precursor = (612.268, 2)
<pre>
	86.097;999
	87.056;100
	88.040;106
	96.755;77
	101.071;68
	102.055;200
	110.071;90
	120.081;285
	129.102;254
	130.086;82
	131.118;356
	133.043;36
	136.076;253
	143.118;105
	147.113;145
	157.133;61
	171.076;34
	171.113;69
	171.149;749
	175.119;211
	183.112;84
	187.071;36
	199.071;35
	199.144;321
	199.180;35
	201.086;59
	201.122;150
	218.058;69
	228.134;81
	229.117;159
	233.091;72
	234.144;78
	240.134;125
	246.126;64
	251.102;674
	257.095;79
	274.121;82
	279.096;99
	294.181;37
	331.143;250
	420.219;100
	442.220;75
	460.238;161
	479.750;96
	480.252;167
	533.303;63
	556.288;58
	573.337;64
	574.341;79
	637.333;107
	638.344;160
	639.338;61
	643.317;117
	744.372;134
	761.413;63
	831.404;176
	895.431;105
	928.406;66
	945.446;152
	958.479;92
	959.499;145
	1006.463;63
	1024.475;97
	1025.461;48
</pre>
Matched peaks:
87.056	immonium N
88.040	a(1)
120.081	immonium F
136.076	immonium Y
175.119	y(1)
251.102	a(2)
279.096	b(2)
556.288	y(4)
643.317	y(5)
744.372	y(6)
831.404	y(7)
928.406	y(8)-17
945.446	y(8)
Suggested sequence: DYNSTSAFYR (secure, 99%)
Elemental formula: C54H74N14O19 | Intensity explained: 26% | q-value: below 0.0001

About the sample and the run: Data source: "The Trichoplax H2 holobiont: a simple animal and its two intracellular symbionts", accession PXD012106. Sample species: Trichoplax sp. H2. Experimental condition: material: whole animals. Proteins were subjected to digestion with trypsin. The instrument in this experiment was Q Exactive; ions were fragmented by HCD.